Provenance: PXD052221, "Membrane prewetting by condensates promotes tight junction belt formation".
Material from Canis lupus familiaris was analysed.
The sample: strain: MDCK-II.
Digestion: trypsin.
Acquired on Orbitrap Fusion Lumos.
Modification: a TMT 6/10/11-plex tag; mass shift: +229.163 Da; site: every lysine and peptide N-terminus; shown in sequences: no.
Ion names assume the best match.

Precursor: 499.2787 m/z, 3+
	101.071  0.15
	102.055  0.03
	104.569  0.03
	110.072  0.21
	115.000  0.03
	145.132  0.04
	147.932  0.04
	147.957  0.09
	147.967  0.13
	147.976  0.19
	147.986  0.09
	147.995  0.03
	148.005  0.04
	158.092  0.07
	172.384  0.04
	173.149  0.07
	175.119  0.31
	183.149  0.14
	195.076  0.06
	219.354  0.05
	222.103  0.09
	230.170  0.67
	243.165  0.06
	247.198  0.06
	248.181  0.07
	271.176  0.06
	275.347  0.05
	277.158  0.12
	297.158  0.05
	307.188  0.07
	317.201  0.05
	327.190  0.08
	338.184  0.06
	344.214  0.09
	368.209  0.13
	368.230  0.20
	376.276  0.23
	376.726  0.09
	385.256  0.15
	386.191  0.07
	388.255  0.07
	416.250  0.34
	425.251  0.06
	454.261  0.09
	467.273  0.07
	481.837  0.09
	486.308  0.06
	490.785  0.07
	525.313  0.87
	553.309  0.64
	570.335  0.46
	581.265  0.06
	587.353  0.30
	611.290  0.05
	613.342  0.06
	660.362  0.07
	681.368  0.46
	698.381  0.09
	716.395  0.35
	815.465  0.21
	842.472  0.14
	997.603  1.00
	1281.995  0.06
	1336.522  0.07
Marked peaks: 175.119 (y1 +R), 385.256 (y3 +PL), 486.308 (y4 +T), 587.353 (y5 +T), 716.395 (y6 +E), 815.465 (y7 +V), 416.250 (b1 +W), 553.309 (b2 +H), 277.158 (b2++), 681.368 (b3 +Q), 158.092 (y1-NH3), 271.176 (y2-NH3), 368.230 (y3-NH3), 698.381 (y6-H2O), 388.255 (a1), 525.313 (a2), 101.071 (imm. Q), 102.055 (imm. E), 110.072 (imm. H), 230.170 (whole tag)
Interpretation: WHQVETTPLR
Conf.: very strong, 99%
Modifications: only the fixed ones
Chemical formula: C65[13C]4H107N18[15N]O18
Theoretical neutral mass: 1494.8146 Da
Cleavages seen: 8 of 9
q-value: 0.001